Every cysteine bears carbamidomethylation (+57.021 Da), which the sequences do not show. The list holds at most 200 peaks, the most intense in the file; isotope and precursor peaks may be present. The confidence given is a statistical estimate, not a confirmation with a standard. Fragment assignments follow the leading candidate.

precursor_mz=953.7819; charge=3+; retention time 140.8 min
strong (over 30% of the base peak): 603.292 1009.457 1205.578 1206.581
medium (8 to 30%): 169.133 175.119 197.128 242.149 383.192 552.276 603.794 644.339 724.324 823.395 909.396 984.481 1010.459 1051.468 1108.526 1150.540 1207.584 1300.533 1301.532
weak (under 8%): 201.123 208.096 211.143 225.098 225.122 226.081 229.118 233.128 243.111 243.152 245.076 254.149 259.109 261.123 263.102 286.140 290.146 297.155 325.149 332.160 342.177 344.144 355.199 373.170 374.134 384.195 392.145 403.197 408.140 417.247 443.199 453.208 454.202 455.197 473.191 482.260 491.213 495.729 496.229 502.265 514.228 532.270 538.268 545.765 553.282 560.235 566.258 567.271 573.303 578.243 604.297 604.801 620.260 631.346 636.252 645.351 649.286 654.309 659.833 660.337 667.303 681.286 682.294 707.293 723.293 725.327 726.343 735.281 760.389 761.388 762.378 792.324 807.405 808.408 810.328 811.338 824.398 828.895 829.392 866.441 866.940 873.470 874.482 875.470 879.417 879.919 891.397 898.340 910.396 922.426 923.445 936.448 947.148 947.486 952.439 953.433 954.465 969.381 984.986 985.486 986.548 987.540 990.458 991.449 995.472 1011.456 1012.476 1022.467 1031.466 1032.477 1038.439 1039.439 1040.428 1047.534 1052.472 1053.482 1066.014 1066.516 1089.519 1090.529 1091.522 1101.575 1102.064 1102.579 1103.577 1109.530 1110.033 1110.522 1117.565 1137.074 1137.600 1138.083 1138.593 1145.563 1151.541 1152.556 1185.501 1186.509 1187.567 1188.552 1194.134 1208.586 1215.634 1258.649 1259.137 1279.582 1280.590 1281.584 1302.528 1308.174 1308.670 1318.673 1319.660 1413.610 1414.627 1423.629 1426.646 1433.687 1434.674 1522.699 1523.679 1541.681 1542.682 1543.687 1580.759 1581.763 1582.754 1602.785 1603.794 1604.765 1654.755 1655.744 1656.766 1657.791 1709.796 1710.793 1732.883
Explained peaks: 175.119 -> y1; 290.146 -> y2; 453.208 -> y3; 552.276 -> y4; 667.303 -> y5; 724.324 -> y6; 823.395 -> y7; 1009.457 -> y9; 1108.526 -> y10; 1205.578 -> y11; 603.292 -> y11^2+; 1318.673 -> y12; 659.833 -> y12^2+; 1433.687 -> y13; 1580.759 -> y14; 1709.796 -> y15; 242.149 -> b2; 502.265 -> b4; 573.303 -> b5; 644.339 -> b6; 807.405 -> b7; 922.426 -> b8; 1051.468 -> b9; 1150.540 -> b10; 1279.582 -> b11; 1426.646 -> b12; 1541.681 -> b13; 1654.755 -> b14; 325.149 -> y5-H2O^2+; 707.293 -> y6-NH3; 403.197 -> y7-H2O^2+; 991.449 -> y9-H2O; 496.229 -> y9-H2O^2+; 545.765 -> y10-H2O^2+; 1187.567 -> y11-H2O; 1188.552 -> y11-NH3; 225.122 -> b2-NH3; 1523.679 -> b13-H2O; 169.133 -> internal PV-CO; 197.128 -> internal PV; 201.123 -> internal EV-CO; 211.143 -> internal IP; 229.118 -> internal EV; 233.128 -> internal PY-CO; 245.076 -> internal DE; 254.149 -> internal PVG; 261.123 -> internal PY; 263.102 -> internal FD; 286.140 -> internal VGE; 332.160 -> internal PYA; 344.144 -> internal DEV; 374.134 -> internal EFD-H2O; 383.192 -> internal PVGE; 392.145 -> internal EFD; 408.140 -> internal YDE; 482.260 -> internal PVGEV; 491.213 -> internal VEFD; 566.258 -> internal PYAAY; 681.286 -> internal PYAAYD; 243.152 -> b2 13C; 384.195 -> internal PVGE 13C; 553.282 -> y4 13C; 603.794 -> y11^2+ 13C; 604.297 -> y11^2+ 13C2; 604.801 -> y11^2+ 13C3; 660.337 -> y12^2+ 13C; 682.294 -> internal PYAAYD 13C; 725.327 -> y6 13C; 808.408 -> b7 13C; 824.398 -> y7 13C; 1010.459 -> y9 13C; 1011.456 -> y9 13C2; 1052.472 -> b9 13C; 1053.482 -> b9 13C2; 1109.530 -> y10 13C; 1151.541 -> b10 13C; 1206.581 -> y11 13C; 1207.584 -> y11 13C2; 1208.586 -> y11 13C3; 1280.590 -> b11 13C; 1281.584 -> b11 13C2; 1542.682 -> b13 13C; 1543.687 -> b13 13C2; 1581.763 -> y14 13C; 1582.754 -> y14 13C2; 1710.793 -> y15 13C
Possible peptides:
* LQPYAAYDEVEFDIPVGEVGDVYDR: confident
Chemical formula: C130H187N29O44 | Monoisotopic mass: 2858.3287 Da | Intensity explained: 67% | Bonds covered: 21 of 24 | Organism: Aquifex aeolicus | Order not fixed by the main ion series: L1-Q2, P3-Y4, G17-E18
Likely co-fragmented peptide: QNVELAEEVIKGDDTIDLLEVDIER [z=3] - 243.111 -> b2; 342.177 -> b3; 417.247 -> y3; 532.270 -> y4; 873.470 -> y7; 986.548 -> y8; 1101.575 -> y9; 1602.785 -> y14

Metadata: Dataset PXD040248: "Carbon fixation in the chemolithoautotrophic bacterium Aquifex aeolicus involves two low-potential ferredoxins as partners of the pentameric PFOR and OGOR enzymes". Derived from Aquifex aeolicus. Sample conditions: strain: VF5; material: cells; medium: SME mineral medium with thiosulfate under H2/CO2; time: late exponential phase; extract: total protein extract (5% SDS), S-Trap digestion. Digestion enzyme: trypsin. Instrument and fragmentation method: Q Exactive, HCD.